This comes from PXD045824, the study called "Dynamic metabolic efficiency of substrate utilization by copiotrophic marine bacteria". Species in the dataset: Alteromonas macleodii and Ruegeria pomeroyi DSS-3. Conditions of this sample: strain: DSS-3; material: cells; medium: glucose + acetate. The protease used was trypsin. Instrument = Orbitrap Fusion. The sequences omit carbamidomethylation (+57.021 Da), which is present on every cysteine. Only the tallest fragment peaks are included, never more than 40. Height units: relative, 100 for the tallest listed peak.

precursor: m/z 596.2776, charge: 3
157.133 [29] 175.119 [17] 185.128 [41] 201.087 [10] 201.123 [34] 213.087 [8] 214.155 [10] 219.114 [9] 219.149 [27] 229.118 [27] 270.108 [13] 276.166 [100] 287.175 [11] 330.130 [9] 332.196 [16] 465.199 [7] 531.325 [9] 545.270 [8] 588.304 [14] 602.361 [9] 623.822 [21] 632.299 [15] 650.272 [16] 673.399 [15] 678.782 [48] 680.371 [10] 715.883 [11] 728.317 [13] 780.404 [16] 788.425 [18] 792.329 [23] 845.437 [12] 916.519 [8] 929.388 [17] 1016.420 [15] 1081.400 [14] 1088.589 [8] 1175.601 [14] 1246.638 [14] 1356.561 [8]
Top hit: IAFVGPDASHCSGPDTR
Match confidence: 99%
Other contenders: none
Modifications: only the fixed ones | Chemical formula: C75H115N23O26S | Theoretical neutral mass: 1785.8104 Da | Mass error: +0.3 ppm | Share of listed intensity explained: 55% | Cleavages seen: 11 of 16 | Source protein: Adenine deaminase (ade, Q5LM18) | Protein positions: 56-72 | Precursor neutral mass: 1785.811 Da
Interpreted peaks: y1 175.119 | y2 276.166 | y5 545.270 | y6 632.299 | y7 792.329 | y8 929.388 | y8 2+ 465.199 | y9 1016.420 | y12 2+ 650.272 | y13 1356.561 | y13 2+ 678.782 | y14 2+ 728.317 | b2 185.128 | b3 332.196 | a2 157.133 | int. PD 213.087 | int. AF 219.114 | int. GPD 270.108